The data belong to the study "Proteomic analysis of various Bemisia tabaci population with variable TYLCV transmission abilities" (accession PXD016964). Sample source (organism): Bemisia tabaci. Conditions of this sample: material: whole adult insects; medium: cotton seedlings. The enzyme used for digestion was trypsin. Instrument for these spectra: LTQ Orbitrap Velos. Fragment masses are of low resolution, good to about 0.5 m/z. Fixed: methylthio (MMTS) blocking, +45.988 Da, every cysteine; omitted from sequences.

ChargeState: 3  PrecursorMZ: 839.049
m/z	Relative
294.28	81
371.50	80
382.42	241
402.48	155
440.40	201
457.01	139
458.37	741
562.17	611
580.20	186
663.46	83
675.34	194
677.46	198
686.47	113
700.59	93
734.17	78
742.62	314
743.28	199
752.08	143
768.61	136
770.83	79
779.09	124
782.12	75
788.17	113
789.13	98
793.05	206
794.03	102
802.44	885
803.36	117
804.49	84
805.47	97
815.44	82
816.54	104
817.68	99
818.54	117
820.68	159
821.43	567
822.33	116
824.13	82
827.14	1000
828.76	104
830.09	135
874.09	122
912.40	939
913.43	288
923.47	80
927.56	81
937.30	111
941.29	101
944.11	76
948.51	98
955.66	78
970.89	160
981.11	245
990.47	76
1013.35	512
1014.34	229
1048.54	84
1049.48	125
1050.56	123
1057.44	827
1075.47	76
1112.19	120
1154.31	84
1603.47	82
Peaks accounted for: 815.44 [y7], 912.40 [y8 +P], 457.01 [y8(2+)], 1013.35 [y9 +T], 788.17 [y14(2+)], 990.47 [y18(2+)], 941.29 [b9], 752.08 [b14(2+)], 1603.47 [b15 +T], 802.44 [b15(2+)], 944.11 [b17(2+) +PW], 1057.44 [b19(2+) +NL], 981.11 [y18-18(2+)], 686.47 [b13-18(2+)], 742.62 [b14-18(2+)], 1048.54 [b19-18(2+)], 913.43 [y8+i], 1014.34 [y9+i]
Shortlist:
1. QGYGMSETSPCTTLTPWNLPASK (prob. 90%)
Share of listed intensity explained: 40%
Bond coverage: 7 of 22
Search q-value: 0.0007
From protein: Luciferin 4-monooxygenase (BEMITA_LOCUS5284, A0A9P0A814)
Position in protein: 318-340
Taxon: Bemisia tabaci
Measured neutral mass: 2514.125 Da
Stretches of unproven order: Q1-M5, S6-S9, P10-L14, N18-L19, P20-K23